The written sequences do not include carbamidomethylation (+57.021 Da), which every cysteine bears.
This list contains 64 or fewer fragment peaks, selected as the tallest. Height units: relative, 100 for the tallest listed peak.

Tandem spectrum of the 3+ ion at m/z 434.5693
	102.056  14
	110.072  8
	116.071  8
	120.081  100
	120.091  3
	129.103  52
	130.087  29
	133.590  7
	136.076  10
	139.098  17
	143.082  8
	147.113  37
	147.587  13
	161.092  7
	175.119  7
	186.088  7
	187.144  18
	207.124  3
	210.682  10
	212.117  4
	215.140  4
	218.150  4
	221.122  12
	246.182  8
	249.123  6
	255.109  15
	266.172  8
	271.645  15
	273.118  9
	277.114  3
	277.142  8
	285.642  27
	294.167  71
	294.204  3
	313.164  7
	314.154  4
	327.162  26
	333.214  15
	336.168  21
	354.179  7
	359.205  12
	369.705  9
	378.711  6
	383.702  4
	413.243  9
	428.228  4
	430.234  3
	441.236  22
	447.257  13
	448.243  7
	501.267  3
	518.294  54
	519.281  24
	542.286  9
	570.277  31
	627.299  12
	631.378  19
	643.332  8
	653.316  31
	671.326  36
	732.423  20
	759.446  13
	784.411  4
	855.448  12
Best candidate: RHFETIANSVK
Confidence: confident, 99%
Modified residues: none | Elemental formula: C57H92N18O17 | Calculated mass: 1300.6888 Da | Matched intensity: 79% | Taxon: Clostridioides difficile | Stretches of unproven order: R1-H2
What each peak is:
102.06  immonium E
110.07  immonium H
120.08  immonium F
129.10  y1-H2O+
130.09  y1-NH3+
147.11  y1+
147.59  b2++
186.09  int. AN
187.14  int. TI-CO
212.12  b3-H2O++
215.14  int. TI
221.12  b3++
246.18  y2+
255.11  int. ANS-H2O
266.17  a2+
273.12  int. ANS
277.14  b2-NH3+
285.64  b4++
294.17  b2+
327.16  b5-H2O++
333.21  y3+
336.17  b5++
383.70  b6-H2O++
413.24  a3+
428.23  b7++
430.23  y4-NH3+
441.24  b3+
447.26  y4+
501.27  y5-NH3+
518.29  y5+
542.29  a4+
570.28  b4+
631.38  y6+
643.33  a5+
653.32  b5-H2O+
671.33  b5+
732.42  y7+
784.41  b6+
855.45  b7+

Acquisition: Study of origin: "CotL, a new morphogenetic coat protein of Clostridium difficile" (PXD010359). Taxon: Clostridioides difficile 630. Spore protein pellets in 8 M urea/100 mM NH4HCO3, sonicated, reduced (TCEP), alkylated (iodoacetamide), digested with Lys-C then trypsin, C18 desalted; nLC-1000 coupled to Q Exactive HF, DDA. Peptides were produced with trypsin as the protease. Setup: Q Exactive HF, HCD.